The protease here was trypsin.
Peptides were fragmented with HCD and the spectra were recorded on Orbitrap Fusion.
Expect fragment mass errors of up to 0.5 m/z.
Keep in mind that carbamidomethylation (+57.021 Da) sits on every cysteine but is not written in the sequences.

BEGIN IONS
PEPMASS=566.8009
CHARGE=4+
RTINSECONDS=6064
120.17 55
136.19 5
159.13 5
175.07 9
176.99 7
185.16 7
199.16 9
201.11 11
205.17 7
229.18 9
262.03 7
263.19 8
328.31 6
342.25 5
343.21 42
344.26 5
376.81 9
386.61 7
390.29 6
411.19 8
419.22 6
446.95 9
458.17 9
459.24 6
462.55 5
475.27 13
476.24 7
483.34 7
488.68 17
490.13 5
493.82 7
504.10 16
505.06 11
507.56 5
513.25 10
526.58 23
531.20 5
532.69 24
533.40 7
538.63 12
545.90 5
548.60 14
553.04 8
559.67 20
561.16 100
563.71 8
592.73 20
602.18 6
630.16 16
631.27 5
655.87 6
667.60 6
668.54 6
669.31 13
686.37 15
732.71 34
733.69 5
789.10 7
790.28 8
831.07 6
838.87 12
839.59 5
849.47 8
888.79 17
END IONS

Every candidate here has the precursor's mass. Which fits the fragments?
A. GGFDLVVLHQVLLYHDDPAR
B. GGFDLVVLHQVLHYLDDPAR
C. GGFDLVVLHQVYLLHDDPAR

Answer: B
Matched b and y ions: 18 for A, 21 for B and 17 for C.

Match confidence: 99%
Fragment matches:
- immonium F, 120.17
- immonium Y, 136.19
- y(1), 175.07
- y(2)-17, 229.18
- b(3), 262.03
- y(3), 343.21
- y(4), 458.17
- y(12)^3+, 488.68
- b(5), 490.13
- y(13)^3+, 526.58
- y(14)^3+, 559.67
- y(16)^3+, 630.16
- y(6)-17, 669.31
- y(6), 686.37
- y(12)^2+, 732.71
- y(13)^2+, 789.10
- b(14)^2+, 790.28
- y(14)^2+, 838.87
- y(7), 849.47